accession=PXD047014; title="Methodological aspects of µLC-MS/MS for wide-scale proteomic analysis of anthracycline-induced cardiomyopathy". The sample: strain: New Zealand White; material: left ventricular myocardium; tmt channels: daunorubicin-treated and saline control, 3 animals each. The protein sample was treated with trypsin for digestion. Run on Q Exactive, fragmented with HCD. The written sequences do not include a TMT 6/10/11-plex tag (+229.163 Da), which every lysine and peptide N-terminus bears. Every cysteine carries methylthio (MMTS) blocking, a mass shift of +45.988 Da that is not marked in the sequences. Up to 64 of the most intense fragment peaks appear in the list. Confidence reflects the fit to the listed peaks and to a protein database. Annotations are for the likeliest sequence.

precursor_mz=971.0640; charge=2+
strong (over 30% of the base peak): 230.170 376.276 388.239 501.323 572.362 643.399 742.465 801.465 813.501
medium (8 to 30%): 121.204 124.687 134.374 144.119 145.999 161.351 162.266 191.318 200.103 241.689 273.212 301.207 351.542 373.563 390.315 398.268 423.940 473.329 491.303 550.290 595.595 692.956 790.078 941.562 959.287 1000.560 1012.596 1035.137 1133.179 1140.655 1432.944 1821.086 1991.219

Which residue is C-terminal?
Lysine, K.

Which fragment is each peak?
y1 +K: 376.276
y2 +D: 491.303
y5 +PNV: 801.465
y7 +AQ: 1000.560
b1 +A: 301.207
b2 +S: 388.239
b3 +L: 501.323
b4 +A: 572.362
b5 +A: 643.399
b6 +V: 742.465
b7 +A: 813.501
b8 +Q: 941.562
b9 +A: 1012.596
b10 +Q: 1140.655
a1: 273.212
a3: 473.329
internal AQ: 200.103
tag ion: 230.170

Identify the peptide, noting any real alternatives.
#1 ASLAAVAQAQPNVDK: 0.99